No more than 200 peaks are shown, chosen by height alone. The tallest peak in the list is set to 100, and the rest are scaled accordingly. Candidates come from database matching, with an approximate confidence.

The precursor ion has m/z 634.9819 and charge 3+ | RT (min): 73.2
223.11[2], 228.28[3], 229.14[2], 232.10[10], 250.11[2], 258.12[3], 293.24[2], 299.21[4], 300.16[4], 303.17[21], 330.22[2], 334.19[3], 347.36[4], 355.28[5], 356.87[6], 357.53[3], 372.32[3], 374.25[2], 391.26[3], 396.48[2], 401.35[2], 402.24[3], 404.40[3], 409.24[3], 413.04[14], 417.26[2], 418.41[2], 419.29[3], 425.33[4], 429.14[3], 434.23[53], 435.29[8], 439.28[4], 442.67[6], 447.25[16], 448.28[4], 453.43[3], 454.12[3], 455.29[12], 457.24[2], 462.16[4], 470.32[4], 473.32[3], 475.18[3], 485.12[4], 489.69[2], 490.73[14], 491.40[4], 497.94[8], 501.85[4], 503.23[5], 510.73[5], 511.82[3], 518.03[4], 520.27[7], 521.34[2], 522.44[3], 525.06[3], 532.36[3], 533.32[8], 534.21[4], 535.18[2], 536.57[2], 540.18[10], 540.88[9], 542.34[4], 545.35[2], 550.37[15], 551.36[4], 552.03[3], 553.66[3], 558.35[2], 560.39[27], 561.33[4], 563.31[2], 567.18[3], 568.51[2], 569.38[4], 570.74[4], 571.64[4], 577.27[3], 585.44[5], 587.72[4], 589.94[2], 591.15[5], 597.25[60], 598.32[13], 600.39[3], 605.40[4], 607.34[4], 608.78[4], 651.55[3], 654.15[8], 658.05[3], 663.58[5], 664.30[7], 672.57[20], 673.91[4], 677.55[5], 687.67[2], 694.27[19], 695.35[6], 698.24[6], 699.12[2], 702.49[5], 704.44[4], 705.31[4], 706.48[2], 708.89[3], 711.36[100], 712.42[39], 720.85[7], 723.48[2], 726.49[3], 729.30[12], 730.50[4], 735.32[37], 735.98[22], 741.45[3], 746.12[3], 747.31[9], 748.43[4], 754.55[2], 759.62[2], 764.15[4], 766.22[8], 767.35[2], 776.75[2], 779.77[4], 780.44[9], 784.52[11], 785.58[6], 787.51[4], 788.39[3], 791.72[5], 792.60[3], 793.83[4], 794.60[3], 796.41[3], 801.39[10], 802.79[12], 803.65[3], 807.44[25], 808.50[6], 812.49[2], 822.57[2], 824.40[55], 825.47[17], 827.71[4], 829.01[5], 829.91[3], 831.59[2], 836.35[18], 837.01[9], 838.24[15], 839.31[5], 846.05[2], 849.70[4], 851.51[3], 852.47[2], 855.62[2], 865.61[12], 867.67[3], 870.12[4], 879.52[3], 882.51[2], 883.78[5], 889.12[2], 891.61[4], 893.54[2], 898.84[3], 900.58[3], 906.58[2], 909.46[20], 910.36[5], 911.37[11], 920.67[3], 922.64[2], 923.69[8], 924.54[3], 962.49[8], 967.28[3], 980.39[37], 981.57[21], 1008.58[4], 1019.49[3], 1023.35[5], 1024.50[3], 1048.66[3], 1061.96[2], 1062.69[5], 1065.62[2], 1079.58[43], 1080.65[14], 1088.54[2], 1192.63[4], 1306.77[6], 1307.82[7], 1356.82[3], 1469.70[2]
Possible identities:
- LDAFIYDAAVLNYMAGR (confidence 99%)
Modified residues: none; Formula: C87H131N21O25S; Precursor mass error: -5.6 ppm; Explained intensity: 55%; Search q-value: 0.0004; Precursor neutral mass: 1901.924 Da; Order not fixed by the main ion series: L1-D2, Y6-D7, G16-R17
Fragment assignments:
232.10: y2
303.17: y3
434.23: y4
597.25: y5
711.36: y6
824.40: y7
497.94: y9++
1065.62: y10
533.32: y10++
672.57: y12++
729.30: y13++
802.79: y14++
229.14: b2
300.16: b3
447.25: b4
560.39: b5
909.46: b8
455.29: b8++
980.39: b9
490.73: b9++
1079.58: b10
540.18: b10++
1192.63: b11
1306.77: b12
654.15: b12++
1469.70: b13
735.32: b13++
801.39: b14++
836.35: b15++
694.27: y6-NH3
807.44: y7-NH3
435.29: y4 isotope
448.28: b4 isotope
561.33: b5 isotope
598.32: y5 isotope
712.42: y6 isotope
808.50: y7-NH3 isotope
825.47: y7 isotope
910.36: b8 isotope
981.57: b9 isotope
1080.65: b10 isotope

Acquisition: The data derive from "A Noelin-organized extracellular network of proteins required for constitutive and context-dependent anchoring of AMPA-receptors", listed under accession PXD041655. The study covers Mus musculus and Rattus norvegicus. Conditions of this sample: method: Orbitrap Elite, nanoLC-MS/MS, CID top-10, positive; genotype: wild type; treatment: affinity purification with anti-His-tag antibody. Proteolysis: trypsin. Ions fragmented via CID. Fragment masses are of low resolution, good to about 0.5 m/z.